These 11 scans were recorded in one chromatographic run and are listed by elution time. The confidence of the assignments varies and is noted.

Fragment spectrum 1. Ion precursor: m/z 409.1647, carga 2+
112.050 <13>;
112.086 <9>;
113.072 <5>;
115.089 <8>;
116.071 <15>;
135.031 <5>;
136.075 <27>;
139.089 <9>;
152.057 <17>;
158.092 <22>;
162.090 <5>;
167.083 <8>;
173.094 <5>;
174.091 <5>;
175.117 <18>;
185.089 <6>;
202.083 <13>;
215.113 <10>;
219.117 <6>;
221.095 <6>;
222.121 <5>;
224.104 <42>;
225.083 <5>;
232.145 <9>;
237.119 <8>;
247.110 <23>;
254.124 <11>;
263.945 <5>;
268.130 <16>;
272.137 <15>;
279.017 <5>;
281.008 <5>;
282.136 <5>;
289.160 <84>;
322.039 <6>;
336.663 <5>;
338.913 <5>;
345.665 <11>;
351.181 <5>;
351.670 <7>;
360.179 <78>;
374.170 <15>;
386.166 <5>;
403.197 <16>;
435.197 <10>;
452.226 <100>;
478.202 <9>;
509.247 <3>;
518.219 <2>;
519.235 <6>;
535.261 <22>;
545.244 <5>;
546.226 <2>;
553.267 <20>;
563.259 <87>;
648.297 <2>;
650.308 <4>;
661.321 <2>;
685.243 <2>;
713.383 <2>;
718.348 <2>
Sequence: S[Phospho]PTYGGR (high)
Annotated peaks: imm(R-NH3) 112.086, imm(Y) 136.075, y1-NH3 158.092, b2-H3PO4 167.083, y1 175.117, y2-NH3 215.113, b3-H3PO4 268.130, y3-NH3 272.137, y3 289.160, precursor-H3PO4^2 360.179, y4-NH3 435.197, y4 452.226, y5-H2O 535.261, b6-H3PO4 545.244, y5 553.267

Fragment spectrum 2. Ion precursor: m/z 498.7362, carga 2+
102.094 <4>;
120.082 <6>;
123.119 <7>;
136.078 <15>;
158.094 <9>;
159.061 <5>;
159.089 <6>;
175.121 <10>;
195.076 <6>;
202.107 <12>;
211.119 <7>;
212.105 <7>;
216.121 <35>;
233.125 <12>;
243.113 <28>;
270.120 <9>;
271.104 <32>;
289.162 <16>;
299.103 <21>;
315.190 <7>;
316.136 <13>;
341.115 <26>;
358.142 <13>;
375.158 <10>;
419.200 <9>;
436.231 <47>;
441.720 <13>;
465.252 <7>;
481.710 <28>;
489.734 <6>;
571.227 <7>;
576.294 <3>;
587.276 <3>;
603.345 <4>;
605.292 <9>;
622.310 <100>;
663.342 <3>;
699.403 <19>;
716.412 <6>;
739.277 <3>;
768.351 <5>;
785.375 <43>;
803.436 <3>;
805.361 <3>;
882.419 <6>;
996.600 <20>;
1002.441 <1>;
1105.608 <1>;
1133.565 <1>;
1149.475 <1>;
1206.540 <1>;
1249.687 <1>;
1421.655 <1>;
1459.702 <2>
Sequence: NPYWFNR (very high)
Annotated peaks: imm(F) 120.082, imm(Y) 136.078, y1-NH3 158.094, y1 175.121, b2-NH3 195.076, b2 212.105, y2 289.162, b3-NH3 358.142, y3-NH3 419.200, y3 436.231, y6^2 441.720, precursor-H2O^2 489.734, y4-NH3 605.292, y4 622.310, y5-NH3 768.351, y5 785.375, y6 882.419

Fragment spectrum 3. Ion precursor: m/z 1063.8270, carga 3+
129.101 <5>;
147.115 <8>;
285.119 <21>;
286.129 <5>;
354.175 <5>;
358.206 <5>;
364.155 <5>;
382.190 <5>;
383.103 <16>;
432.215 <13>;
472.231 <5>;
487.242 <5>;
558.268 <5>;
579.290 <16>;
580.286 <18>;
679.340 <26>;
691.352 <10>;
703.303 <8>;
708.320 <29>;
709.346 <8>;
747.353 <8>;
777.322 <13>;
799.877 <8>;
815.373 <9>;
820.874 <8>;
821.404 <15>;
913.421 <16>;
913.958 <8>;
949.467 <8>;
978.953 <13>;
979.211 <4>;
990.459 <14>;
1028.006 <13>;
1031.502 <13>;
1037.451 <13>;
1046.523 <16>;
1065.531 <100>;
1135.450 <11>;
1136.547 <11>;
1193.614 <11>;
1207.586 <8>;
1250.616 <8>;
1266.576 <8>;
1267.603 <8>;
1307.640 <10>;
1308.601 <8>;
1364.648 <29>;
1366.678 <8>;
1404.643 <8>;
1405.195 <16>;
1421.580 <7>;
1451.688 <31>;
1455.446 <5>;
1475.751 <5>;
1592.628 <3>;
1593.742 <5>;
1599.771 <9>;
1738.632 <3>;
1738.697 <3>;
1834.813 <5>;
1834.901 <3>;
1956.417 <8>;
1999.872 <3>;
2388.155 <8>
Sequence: SGS[Phospho]APPTVDGSVSAAGGLFSGGGGAPFLEFGGGNK (low) / S[Phospho]GSAPPTVDGSVSAAGGLFSGGGGAPFLEFGGGNK (low) / SGSAPPT[Phospho]VDGSVSAAGGLFSGGGGAPFLEFGGGNK (very low)
Annotated peaks (top candidate): y1-H2O 129.101, y1 147.115, b4-H3PO4 285.119, b4 383.103, y5 432.215, y6 579.290, b8-H3PO4 679.340, y7 708.320, b8 777.322, y17^2 799.877, y8 821.404, y23^2 1028.006, y10 1065.531, b12 1135.450, y12 1193.614, y13 1250.616, b15-H3PO4 1266.576, y14 1307.640, y15 1364.648, b16 1421.580, y16 1451.688

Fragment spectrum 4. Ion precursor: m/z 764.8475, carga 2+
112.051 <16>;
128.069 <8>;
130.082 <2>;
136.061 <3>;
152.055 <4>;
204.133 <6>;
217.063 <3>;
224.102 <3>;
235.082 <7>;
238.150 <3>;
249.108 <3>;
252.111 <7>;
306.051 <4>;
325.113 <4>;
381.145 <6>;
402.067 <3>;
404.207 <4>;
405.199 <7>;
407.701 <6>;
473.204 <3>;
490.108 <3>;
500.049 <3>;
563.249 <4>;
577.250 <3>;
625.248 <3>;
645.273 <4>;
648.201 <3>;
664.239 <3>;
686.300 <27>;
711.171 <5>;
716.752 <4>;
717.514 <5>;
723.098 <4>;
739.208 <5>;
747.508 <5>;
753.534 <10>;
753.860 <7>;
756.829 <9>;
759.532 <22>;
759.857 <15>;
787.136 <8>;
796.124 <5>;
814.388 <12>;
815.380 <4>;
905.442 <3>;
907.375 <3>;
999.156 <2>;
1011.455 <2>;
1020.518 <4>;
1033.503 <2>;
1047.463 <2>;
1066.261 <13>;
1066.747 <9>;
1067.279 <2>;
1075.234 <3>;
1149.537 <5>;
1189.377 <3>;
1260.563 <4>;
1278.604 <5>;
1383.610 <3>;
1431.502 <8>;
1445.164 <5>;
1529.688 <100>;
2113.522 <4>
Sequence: NHEENGLTTEAEGK (high)
Annotated peaks: y2 204.133, b2-NH3 235.082, b2 252.111, b3 381.145, y4 404.207, b10^2 563.249, b6-NH3 664.239, y9 905.442, y12-NH3 1260.563

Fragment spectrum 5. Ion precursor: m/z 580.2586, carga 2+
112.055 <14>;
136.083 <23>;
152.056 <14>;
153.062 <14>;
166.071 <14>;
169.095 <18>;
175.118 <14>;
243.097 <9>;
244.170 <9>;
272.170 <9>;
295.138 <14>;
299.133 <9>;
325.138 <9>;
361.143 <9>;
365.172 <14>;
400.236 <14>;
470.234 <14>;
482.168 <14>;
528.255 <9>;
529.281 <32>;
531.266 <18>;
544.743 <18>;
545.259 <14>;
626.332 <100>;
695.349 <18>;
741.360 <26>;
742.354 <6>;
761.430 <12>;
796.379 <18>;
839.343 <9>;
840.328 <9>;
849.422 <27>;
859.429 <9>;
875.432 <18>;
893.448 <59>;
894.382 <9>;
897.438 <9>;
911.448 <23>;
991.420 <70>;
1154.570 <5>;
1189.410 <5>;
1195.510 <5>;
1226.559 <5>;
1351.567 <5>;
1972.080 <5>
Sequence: APPTS[Phospho]PPQER (very high)
Annotated peaks: b2 169.095, y1 175.118, y4 529.281, precursor-H3PO4^2 531.266, y9^2 544.743, y5 626.332, y6-H3PO4 695.349, b8-NH3 839.343, y8-H3PO4 893.448, y7 894.382, y8 991.420

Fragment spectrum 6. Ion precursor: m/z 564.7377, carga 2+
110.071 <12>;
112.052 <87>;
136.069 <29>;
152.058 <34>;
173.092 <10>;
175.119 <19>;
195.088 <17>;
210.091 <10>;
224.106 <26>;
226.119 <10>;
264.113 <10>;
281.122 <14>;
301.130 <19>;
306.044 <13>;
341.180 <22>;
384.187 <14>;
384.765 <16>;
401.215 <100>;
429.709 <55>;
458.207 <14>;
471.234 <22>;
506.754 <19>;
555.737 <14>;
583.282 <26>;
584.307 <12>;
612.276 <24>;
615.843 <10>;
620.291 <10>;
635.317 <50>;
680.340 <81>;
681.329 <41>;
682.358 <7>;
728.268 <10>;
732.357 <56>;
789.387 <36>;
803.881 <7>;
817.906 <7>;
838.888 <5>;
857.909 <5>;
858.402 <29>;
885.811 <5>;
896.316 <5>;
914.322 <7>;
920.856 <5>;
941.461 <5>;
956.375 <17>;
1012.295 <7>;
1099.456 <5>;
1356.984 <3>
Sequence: ATS[Phospho]GPAYPER (very high)
Annotated peaks: b2 173.092, y1 175.119, int GPA 226.119, y3-NH3 384.187, y3 401.215, y8-H3PO4^2 429.709, precursor-H2O^2 555.737, y5 635.317, b7 728.268, y6 732.357, y7 789.387, y8-H3PO4 858.402, y8 956.375

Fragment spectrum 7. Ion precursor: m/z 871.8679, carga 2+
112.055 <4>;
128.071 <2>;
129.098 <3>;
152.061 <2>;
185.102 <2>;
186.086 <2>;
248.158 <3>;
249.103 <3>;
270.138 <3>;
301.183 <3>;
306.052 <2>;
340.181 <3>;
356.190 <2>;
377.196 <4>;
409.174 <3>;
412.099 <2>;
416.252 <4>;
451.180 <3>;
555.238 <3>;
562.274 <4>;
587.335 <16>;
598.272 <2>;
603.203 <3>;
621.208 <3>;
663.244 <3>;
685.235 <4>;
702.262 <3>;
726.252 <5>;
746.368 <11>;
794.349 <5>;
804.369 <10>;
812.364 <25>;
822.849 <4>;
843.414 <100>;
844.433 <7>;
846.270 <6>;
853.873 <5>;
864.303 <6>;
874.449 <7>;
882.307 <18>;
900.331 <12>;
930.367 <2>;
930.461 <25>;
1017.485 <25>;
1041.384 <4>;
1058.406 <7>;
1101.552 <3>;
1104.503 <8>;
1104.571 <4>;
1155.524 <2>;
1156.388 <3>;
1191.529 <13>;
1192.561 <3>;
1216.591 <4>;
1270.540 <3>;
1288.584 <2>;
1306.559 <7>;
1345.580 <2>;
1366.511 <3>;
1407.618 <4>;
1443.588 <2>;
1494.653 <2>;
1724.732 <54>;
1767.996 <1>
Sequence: NANEDSAS[Phospho]TGEPIETK (high)
Annotated peaks: b2 186.086, y2 248.158, y3 377.196, y5 587.335, b7-NH3 685.235, b7 702.262, precursor-H3PO4^2 822.849, y8 874.449, b11-H3PO4 1058.406, y11-H3PO4 1101.552, b11 1156.388, y12-H3PO4 1216.591, y13-H3PO4 1345.580, b13 1366.511, y13 1443.588

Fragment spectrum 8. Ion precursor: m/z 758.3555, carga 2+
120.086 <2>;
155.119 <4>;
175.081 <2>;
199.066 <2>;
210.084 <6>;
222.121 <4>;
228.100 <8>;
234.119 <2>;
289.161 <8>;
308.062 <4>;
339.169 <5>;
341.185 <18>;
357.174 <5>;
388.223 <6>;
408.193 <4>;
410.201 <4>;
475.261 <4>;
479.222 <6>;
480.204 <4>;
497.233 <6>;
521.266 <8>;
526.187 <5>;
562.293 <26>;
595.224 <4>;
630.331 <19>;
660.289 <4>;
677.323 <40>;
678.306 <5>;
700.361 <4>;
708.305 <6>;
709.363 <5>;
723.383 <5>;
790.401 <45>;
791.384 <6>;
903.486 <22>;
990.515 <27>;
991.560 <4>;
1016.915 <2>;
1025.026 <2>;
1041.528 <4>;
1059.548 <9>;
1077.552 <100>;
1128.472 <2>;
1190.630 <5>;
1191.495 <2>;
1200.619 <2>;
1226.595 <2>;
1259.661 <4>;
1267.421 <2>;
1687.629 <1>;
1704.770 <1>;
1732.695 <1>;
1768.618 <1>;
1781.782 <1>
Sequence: ASS[Phospho]ISSLLDSSVNR (high) / AS[Phospho]SISSLLDSSVNR (very low)
Annotated peaks (top candidate): b3-H3PO4 228.100, y2 289.161, b3-H2O 308.062, b4-H3PO4 341.185, y3 388.223, y4 475.261, b5 526.187, y5 562.293, y12-H3PO4^2 630.331, y6-NH3 660.289, y6 677.323, precursor-H3PO4^2 709.363, y7 790.401, y8 903.486, y9 990.515, y10-H2O 1059.548, y10 1077.552, b11 1128.472, y11 1190.630, y12-H3PO4 1259.661

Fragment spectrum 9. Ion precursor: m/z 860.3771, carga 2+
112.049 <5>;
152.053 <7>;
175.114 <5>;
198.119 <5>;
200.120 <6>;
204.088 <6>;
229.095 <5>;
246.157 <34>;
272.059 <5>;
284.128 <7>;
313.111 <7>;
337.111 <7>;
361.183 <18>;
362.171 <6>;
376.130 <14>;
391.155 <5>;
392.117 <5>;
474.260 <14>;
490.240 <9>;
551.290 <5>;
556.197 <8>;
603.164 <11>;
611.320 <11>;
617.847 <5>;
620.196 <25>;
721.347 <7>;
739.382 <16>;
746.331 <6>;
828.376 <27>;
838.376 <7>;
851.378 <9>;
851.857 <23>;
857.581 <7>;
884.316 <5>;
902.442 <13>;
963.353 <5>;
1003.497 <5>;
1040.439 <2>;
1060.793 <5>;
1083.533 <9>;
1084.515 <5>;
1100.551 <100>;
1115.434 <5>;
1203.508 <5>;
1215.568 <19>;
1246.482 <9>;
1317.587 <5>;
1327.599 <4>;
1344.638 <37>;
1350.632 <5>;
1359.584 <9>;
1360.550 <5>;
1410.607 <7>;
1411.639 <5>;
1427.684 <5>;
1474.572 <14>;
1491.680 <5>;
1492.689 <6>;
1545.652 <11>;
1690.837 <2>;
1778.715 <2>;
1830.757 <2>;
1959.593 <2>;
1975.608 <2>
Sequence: NNM[Oxidation]EDPTYQHIDAR (very high)
Annotated peaks: b2 229.095, y2 246.157, y3 361.183, int PTY 362.171, b3 376.130, y4 474.260, b5-CH4SO 556.197, b5-NH3 603.164, y5 611.320, b5 620.196, y6 739.382, y12^2 746.331, precursor-CH4SO^2 828.376, precursor-H2O^2 851.378, precursor-NH3^2 851.857, y7 902.442, b8-H2O 963.353, y8 1003.497, y9-NH3 1083.533, y9 1100.551, y10 1215.568, b10 1246.482, y11-NH3 1327.599, y11 1344.638, b11 1359.584, b12 1474.572, y12 1491.680, y12 M+1 1492.689, b13 1545.652

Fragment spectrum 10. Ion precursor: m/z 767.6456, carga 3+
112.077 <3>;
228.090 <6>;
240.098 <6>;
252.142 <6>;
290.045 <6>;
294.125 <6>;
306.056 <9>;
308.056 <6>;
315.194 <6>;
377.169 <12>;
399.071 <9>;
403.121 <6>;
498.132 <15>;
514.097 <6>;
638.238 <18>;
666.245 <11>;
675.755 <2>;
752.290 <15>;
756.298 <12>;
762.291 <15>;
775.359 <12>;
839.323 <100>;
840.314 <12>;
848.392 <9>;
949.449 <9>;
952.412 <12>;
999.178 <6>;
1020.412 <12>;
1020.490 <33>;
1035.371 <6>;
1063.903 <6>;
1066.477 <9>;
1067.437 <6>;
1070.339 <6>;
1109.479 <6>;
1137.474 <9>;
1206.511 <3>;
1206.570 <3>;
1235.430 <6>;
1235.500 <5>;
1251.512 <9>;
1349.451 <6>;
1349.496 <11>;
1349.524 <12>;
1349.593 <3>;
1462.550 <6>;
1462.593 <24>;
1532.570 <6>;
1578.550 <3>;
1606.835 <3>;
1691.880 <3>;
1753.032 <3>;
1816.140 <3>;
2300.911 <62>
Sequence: ASSGIEAHS[Phospho]DEANISNNM[Oxidation]SDR (very low) / AS[Phospho]SGIEAHSDEANISNNM[Oxidation]SDR (very low) / ASS[Phospho]GIEAHSDEANISNNM[Oxidation]SDR (very low)
Annotated peaks (top candidate): b13-H2O^2 666.245, y6 752.290, y7 839.323, y8 952.412, b10 1035.371, b20^2 1063.903, y9 1066.477, y10 1137.474, b13-H3PO4 1251.512, b13 1349.496, b14 1462.593, b15-NH3 1532.570, precursor 2300.911

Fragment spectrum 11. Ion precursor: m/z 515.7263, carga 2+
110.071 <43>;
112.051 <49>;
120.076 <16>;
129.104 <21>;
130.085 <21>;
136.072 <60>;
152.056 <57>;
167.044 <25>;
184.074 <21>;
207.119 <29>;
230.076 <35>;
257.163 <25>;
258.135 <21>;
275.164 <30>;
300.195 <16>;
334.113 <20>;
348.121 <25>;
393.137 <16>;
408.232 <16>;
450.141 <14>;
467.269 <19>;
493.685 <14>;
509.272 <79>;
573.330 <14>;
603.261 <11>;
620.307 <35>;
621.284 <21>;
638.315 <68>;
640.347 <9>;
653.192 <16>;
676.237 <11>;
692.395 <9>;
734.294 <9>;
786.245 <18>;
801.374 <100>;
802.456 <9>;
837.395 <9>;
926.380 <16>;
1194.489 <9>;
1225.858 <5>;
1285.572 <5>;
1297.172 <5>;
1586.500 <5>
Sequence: NDYESFQK (high)
Annotated peaks: y1-NH3 130.085, b2 230.076, b3 393.137, y4 509.272, y5-H2O 620.307, y5-NH3 621.284, y5 638.315, y6 801.374

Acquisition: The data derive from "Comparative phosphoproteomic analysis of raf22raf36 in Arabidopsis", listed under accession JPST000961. The material is from Arabidopsis thaliana. Phosphopeptide-enriched protein digests from Arabidopsis plants analysed by LC-MS/MS on a TripleTOF 5600. Proteolysis was carried out with trypsin. The experiment used TripleTOF 5600 as its mass spectrometer.